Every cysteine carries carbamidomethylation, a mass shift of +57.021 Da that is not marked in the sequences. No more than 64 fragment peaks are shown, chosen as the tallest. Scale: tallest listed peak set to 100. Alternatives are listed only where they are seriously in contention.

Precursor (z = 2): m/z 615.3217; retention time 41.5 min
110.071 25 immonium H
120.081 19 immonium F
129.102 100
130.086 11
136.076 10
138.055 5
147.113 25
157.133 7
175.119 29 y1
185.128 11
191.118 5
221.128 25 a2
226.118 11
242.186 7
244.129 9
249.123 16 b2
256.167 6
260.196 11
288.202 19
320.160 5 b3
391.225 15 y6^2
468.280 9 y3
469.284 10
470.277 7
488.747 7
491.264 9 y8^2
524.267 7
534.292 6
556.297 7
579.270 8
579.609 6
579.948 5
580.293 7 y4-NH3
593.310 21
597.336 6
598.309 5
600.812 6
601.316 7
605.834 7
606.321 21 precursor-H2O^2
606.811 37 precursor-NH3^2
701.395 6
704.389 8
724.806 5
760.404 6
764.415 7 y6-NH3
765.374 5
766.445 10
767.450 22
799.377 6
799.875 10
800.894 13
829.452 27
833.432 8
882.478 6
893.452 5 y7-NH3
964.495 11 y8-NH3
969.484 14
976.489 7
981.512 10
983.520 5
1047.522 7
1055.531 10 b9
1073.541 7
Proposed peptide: TFAEALEHRR
Certainty: 0.99
Alternatives: none in contention
Molecular formula: C53H84N18O16
Precursor neutral mass: 1228.629 Da
Residues the ladder does not order: T1-F2, A5-E7, H8-R9

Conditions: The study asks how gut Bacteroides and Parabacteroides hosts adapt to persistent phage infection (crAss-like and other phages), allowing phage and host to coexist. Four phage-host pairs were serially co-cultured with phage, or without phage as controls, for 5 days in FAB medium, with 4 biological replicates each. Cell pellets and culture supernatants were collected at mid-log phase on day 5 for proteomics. Cleavage enzyme: trypsin. For these measurements the instrument was Orbitrap Exploris 480 and fragmentation was done by HCD.